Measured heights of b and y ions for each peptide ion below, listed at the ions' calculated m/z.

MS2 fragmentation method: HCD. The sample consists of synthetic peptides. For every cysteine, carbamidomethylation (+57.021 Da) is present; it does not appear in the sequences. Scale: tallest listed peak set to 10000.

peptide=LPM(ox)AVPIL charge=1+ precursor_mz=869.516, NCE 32
mz 211.144 abund 2100 = b2
mz 342.239 abund 2400 = y3
mz 358.180 abund 1600 = b3
mz 429.217 abund 10000 = b4
mz 528.285 abund 8501 = b5
mz 625.338 abund 1600 = b6
mz 738.422 abund 700 = b7
mz 756.432 abund 1400 = y7

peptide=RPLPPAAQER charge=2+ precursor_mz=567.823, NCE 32
mz 175.119 abund 6602 = y1
mz 254.161 abund 900 = b2
mz 304.162 abund 400 = y2
mz 367.245 abund 2300 = b3
mz 384.704 abund 3000 = y7²⁺
mz 464.298 abund 400 = b4
mz 632.388 abund 1500 = b6
mz 671.347 abund 700 = y6
mz 703.425 abund 1500 = b7
mz 768.400 abund 4900 = y7
mz 831.484 abund 1500 = b8
mz 881.484 abund 600 = y8
mz 960.526 abund 4600 = b9
mz 978.537 abund 10000 = y9

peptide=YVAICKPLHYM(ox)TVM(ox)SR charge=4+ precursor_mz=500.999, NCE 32
mz 175.119 abund 800 = y1
mz 262.151 abund 800 = y2
mz 263.139 abund 4700 = b2
mz 334.176 abund 1600 = b3
mz 409.186 abund 2900 = y3
mz 447.260 abund 200 = b4
mz 460.204 abund 1100 = y7²⁺
mz 498.581 abund 400 = b12³⁺
mz 508.255 abund 1300 = y4
mz 518.912 abund 4900 = y12³⁺
mz 528.734 abund 3501 = y8²⁺
mz 541.794 abund 400 = b9²⁺
mz 556.607 abund 2600 = y13³⁺
mz 580.286 abund 8901 = y14³⁺
mz 580.615 abund 8999 = b14³⁺
mz 585.276 abund 700 = y9²⁺
mz 609.302 abund 3101 = y5
mz 613.309 abund 3401 = y15³⁺
mz 633.802 abund 10000 = y10²⁺
mz 697.850 abund 5000 = y11²⁺
mz 747.368 abund 1200 = b12²⁺
mz 756.338 abund 1600 = y6
mz 777.865 abund 10000 = y12²⁺
mz 834.407 abund 1200 = y13²⁺
mz 869.925 abund 400 = y14²⁺
mz 870.419 abund 800 = b14²⁺
mz 919.401 abund 2000 = y7
mz 1056.460 abund 800 = y8
mz 1266.597 abund 900 = y10

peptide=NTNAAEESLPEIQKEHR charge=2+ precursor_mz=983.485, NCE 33
mz 175.119 abund 900 = y1
mz 216.098 abund 2300 = b2
mz 312.178 abund 1600 = y2
mz 330.141 abund 900 = b3
mz 401.178 abund 2100 = b4
mz 441.220 abund 700 = y3
mz 472.215 abund 800 = b5
mz 518.780 abund 200 = y8²⁺
mz 569.315 abund 700 = y4
mz 601.258 abund 600 = b6
mz 618.838 abund 100 = y10²⁺
mz 683.360 abund 100 = y11²⁺
mz 697.374 abund 1100 = y5
mz 730.300 abund 200 = b7
mz 783.400 abund 400 = y13²⁺
mz 810.458 abund 800 = y6
mz 817.332 abund 400 = b8
mz 818.918 abund 100 = y14²⁺
mz 875.940 abund 600 = y15²⁺
mz 926.463 abund 300 = y16²⁺
mz 930.416 abund 300 = b9
mz 939.501 abund 300 = y7
mz 1036.553 abund 10000 = y8
mz 1149.637 abund 1400 = y9
mz 1236.670 abund 2100 = y10
mz 1365.712 abund 1400 = y11
mz 1494.755 abund 1100 = y12
mz 1565.792 abund 800 = y13
mz 1636.829 abund 200 = y14

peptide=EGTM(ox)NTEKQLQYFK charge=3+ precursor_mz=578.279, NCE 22
mz 147.113 abund 2174 = y1
mz 294.181 abund 1740 = y2
mz 349.697 abund 1740 = y5²⁺
mz 413.727 abund 435 = y6²⁺
mz 457.245 abund 3044 = y3
mz 477.774 abund 4348 = y7²⁺
mz 542.295 abund 3044 = y8²⁺
mz 585.303 abund 9565 = y4
mz 592.819 abund 5220 = y9²⁺
mz 649.841 abund 10000 = y10²⁺
mz 698.387 abund 6089 = y5
mz 723.358 abund 3914 = y11²⁺
mz 773.882 abund 1740 = y12²⁺
mz 802.393 abund 1740 = y13²⁺
mz 826.446 abund 3044 = y6

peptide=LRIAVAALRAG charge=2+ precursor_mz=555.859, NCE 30
mz 147.076 abund 1340 = y2
mz 270.192 abund 3608 = b2
mz 303.178 abund 515 = y3
mz 348.232 abund 515 = b7²⁺
mz 482.824 abund 10000 = b9²⁺
mz 487.299 abund 825 = y5
mz 499.317 abund 2268 = y10²⁺
mz 518.343 abund 2166 = b10²⁺
mz 553.382 abund 1031 = b5
mz 558.336 abund 4021 = y6
mz 624.419 abund 1443 = b6
mz 657.404 abund 3093 = y7
mz 695.456 abund 4124 = b7
mz 728.441 abund 4021 = y8
mz 808.540 abund 1959 = b8
mz 841.525 abund 9072 = y9

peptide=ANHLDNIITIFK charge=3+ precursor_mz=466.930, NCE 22
mz 147.113 abund 300 = y1
mz 254.660 abund 400 = y4²⁺
mz 276.132 abund 100 = b5²⁺
mz 294.181 abund 1801 = y2
mz 311.202 abund 1300 = y5²⁺
mz 323.146 abund 200 = b3
mz 333.154 abund 700 = b6²⁺
mz 367.744 abund 200 = y6²⁺
mz 389.696 abund 1400 = b7²⁺
mz 407.265 abund 1000 = y3
mz 436.230 abund 200 = b4
mz 446.238 abund 300 = b8²⁺
mz 496.762 abund 200 = b9²⁺
mz 508.313 abund 10000 = y4
mz 551.257 abund 500 = b5
mz 621.397 abund 8901 = y5
mz 665.300 abund 5898 = b6
mz 734.481 abund 300 = y6
mz 778.384 abund 5698 = b7
mz 891.468 abund 200 = b8

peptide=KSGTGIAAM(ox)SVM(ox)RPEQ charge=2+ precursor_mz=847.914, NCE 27
mz 147.076 abund 1000 = y1
mz 216.134 abund 1400 = b2
mz 273.156 abund 700 = b3
mz 373.172 abund 5098 = y3
mz 374.203 abund 1200 = b4
mz 431.225 abund 900 = b5
mz 529.273 abund 2600 = y4
mz 544.309 abund 8501 = b6
mz 615.346 abund 5298 = b7
mz 661.831 abund 1899 = b13²⁺
mz 676.308 abund 3000 = y5
mz 686.383 abund 3201 = b8
mz 740.350 abund 1899 = y14²⁺
mz 774.879 abund 10000 = b15²⁺
mz 775.377 abund 6001 = y6
mz 833.419 abund 2000 = b9
mz 862.409 abund 5000 = y7
mz 920.451 abund 700 = b10
mz 1009.444 abund 3701 = y8
mz 1019.519 abund 1100 = b11
mz 1080.481 abund 5801 = y9
mz 1151.518 abund 8901 = y10
mz 1166.554 abund 800 = b12
mz 1264.602 abund 1100 = y11
mz 1321.624 abund 2300 = y12
mz 1322.656 abund 2300 = b13
mz 1422.672 abund 800 = y13
mz 1479.693 abund 1600 = y14
mz 1566.725 abund 2400 = y15

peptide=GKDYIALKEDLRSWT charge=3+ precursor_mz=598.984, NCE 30
mz 120.066 abund 1000 = y1
mz 186.124 abund 3701 = b2
mz 301.151 abund 1700 = b3
mz 306.145 abund 200 = y2
mz 393.177 abund 300 = y3
mz 464.214 abund 1100 = b4
mz 509.782 abund 400 = b9²⁺
mz 517.767 abund 2100 = y8²⁺
mz 549.278 abund 800 = y4
mz 567.295 abund 500 = b10²⁺
mz 574.309 abund 1200 = y9²⁺
mz 577.298 abund 900 = b5
mz 609.828 abund 2200 = y10²⁺
mz 648.335 abund 1400 = b6
mz 662.362 abund 3000 = y5
mz 666.370 abund 2100 = y11²⁺
mz 701.888 abund 200 = b12²⁺
mz 745.404 abund 200 = b13²⁺
mz 747.901 abund 2600 = y12²⁺
mz 761.419 abund 1400 = b7
mz 777.389 abund 2100 = y6
mz 805.415 abund 10000 = y13²⁺
mz 838.444 abund 400 = b14²⁺
mz 906.432 abund 4399 = y7
mz 1034.526 abund 1899 = y8
mz 1147.611 abund 700 = y9
mz 1218.648 abund 600 = y10
mz 1331.732 abund 100 = y11

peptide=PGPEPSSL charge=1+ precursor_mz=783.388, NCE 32
mz 155.081 abund 1700 = b2
mz 219.134 abund 400 = y2
mz 252.134 abund 600 = b3
mz 306.166 abund 500 = y3
mz 381.177 abund 10000 = b4
mz 403.219 abund 7900 = y4
mz 478.230 abund 800 = b5
mz 532.261 abund 300 = y5
mz 565.262 abund 700 = b6
mz 629.314 abund 2100 = y6
mz 652.294 abund 600 = b7
mz 686.336 abund 1400 = y7

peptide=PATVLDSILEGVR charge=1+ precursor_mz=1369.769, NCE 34
mz 169.097 abund 200 = b2
mz 175.119 abund 1700 = y1
mz 270.145 abund 800 = b3
mz 274.187 abund 200 = y2
mz 331.209 abund 3799 = y3
mz 369.213 abund 1000 = b4
mz 460.251 abund 500 = y4
mz 482.297 abund 600 = b5
mz 573.336 abund 400 = y5
mz 597.324 abund 1300 = b6
mz 684.356 abund 900 = b7
mz 686.420 abund 400 = y6
mz 773.452 abund 10000 = y7
mz 797.440 abund 400 = b8
mz 888.479 abund 500 = y8
mz 910.524 abund 300 = b9
mz 1001.563 abund 200 = y9
mz 1039.567 abund 300 = b10
mz 1096.589 abund 200 = b11
mz 1100.631 abund 200 = y10
mz 1195.657 abund 200 = b12
mz 1201.679 abund 100 = y11
mz 1272.716 abund 100 = y12